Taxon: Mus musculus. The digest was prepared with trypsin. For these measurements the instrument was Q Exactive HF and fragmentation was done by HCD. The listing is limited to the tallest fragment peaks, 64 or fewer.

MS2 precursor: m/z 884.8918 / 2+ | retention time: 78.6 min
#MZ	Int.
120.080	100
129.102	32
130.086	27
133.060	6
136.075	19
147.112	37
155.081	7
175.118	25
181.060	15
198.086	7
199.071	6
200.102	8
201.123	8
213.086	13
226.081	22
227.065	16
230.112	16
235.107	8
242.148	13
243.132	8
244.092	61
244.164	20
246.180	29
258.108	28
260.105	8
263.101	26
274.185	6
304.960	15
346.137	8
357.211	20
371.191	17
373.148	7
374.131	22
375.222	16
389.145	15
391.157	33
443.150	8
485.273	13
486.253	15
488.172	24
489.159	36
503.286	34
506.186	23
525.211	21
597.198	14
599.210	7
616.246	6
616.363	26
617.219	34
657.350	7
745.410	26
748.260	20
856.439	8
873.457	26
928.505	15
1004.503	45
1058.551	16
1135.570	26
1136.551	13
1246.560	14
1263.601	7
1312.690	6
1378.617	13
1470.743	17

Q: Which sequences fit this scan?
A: QDFDQMMQEIQEVK
Certainty: 99%

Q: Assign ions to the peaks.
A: 120.08 (imm. F), 129.10 (y(1)-H2O+), 130.09 (y(1)-NH3+), 147.11 (y(1)+), 226.08 (b(2)-H2O+), 227.07 (b(2)-NH3+), 230.11 (int QE-CO), 235.11 (int DF-CO), 242.15 (int IQ), 243.13 (int EI), 244.09 (b(2)+), 246.18 (y(2)+), 258.11 (int QE), 260.11 (int QM), 263.10 (int DF), 357.21 (y(3)-H2O+), 371.19 (int QEI), 373.15 (b(3)-H2O+), 374.13 (b(3)-NH3+), 375.22 (y(3)+), 389.15 (int MQE), 391.16 (b(3)+), 485.27 (y(4)-H2O+), 486.25 (y(4)-NH3+), 488.17 (b(4)-H2O+), 489.16 (b(4)-NH3+), 506.19 (b(4)+), 616.36 (y(5)+), 617.22 (b(5)-NH3+), 745.41 (y(6)+), 748.26 (b(6)-NH3+), 856.44 (y(7)-NH3+), 873.46 (y(7)+), 1004.50 (y(8)+), 1263.60 (y(10)+), 1378.62 (y(11)+)

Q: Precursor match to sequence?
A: The error is -6.6 ppm, given a calculated m/z of 884.8977.

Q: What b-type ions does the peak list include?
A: b2, b3 and b4.

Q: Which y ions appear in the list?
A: y1, y2, y3, y5, y6, y7, y8, y10 and y11.

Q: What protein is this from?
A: Proton-coupled zinc antiporter SLC30A9, mitochondrial (Slc30a9, Q5IRJ6), residues 508 to 521.